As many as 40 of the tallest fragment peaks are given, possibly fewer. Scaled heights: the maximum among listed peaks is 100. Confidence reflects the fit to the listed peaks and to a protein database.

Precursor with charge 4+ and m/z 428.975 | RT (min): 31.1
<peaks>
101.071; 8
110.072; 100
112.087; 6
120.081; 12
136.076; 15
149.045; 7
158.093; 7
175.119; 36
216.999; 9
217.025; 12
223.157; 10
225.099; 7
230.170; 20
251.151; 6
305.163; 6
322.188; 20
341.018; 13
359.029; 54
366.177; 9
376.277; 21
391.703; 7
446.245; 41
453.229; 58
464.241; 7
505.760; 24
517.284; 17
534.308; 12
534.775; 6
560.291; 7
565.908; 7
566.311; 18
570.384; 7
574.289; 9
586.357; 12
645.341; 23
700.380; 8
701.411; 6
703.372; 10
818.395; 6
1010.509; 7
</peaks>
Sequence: (+229.16)-TN(+0.98)AQHLDHIMFR
How sure: 0.98
Formula: C72[13C]4H118N21[15N]O21S
Calculated mass: 1711.8667 Da
Explained intensity: 70%
Bonds covered: 10 of 11
From protein: Phosphoacetylglucosamine mutase (Pgm3, A6I1U8)
Protein's organism: Rattus norvegicus
Observed mass: 1711.871 Da
Order not shown by the fragments: T1-N2
Ions assigned: 110.072 (immonium H), 453.229 (y3), 446.245 (b2), 175.119 (y1), 505.760 (b7(2+)), 645.341 (b4), 322.188 (y2), 230.170 (cleaved tag), 566.311 (y4), 517.284 (b3), 120.081 (immonium F), 703.372 (y5), 223.157 (int HL-CO), 366.177 (int HLD), 574.289 (b8(2+)), 101.071 (immonium Q), 1010.509 (b7), 391.703 (b5(2+)), 158.093 (y1-NH3), 305.163 (y2-NH3), 251.151 (int HL), 534.775 (y8(2+)), 818.395 (y6), 112.087 (immonium R-NH3)

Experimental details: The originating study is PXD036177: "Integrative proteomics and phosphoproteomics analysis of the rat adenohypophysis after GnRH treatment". The sample was taken from Rattus norvegicus. Sample details: material: adenohypophysis; multiplexed conditions: negative control and GnRH (gonadorelin) treated. The protease here was trypsin. For these measurements the instrument was Q Exactive HF and fragmentation was done by HCD.